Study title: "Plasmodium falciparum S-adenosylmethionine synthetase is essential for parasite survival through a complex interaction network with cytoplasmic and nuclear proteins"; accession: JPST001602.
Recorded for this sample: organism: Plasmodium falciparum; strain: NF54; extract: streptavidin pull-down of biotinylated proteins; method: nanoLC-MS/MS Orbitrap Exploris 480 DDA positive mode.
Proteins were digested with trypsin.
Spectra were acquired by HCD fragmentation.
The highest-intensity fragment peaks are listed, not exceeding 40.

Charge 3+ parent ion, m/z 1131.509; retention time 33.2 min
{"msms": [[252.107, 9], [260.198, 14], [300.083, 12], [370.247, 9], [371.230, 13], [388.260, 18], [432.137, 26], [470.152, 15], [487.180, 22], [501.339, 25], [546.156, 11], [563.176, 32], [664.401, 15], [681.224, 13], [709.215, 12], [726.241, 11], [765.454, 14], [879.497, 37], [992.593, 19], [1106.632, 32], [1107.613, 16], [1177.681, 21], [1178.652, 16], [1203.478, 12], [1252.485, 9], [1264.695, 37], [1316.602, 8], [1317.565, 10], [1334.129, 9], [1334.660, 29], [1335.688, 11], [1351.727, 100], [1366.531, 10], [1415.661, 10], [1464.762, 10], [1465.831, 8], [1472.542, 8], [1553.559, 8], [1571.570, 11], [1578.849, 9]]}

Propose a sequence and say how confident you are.
DSDNMYSTC[Carbamidomethyl]SHSSVQDNISSANLNTYLQLK (99%)

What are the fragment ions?
y2+ (260.20); b3-H2O+ (300.08); y3-H2O+ (370.25); y3-NH3+ (371.23); y3+ (388.26); b4+ (432.14); y4+ (501.34); b5-NH3+ (546.16); b5+ (563.18); y5+ (664.40); b6-NH3+ (709.22); b6+ (726.24); y6+ (765.45); y7+ (879.50); y8+ (992.59); y9+ (1106.63); y11+ (1264.70); y24++ (1334.13); y12+ (1351.73); y25++ (1415.66); b14-H2O+ (1553.56); b14+ (1571.57); y14+ (1578.85)

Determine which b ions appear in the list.
b4, b5, b6 and b14.

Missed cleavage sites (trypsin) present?
Count: 0.

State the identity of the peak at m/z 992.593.
m/z 992.593 corresponds to y8+, i.e. the last 8 residues (LNTYLQLK), charge 1+.

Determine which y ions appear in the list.
y2, y3, y4, y5, y6, y7, y8, y9, y11, y12, y14, y24 and y25.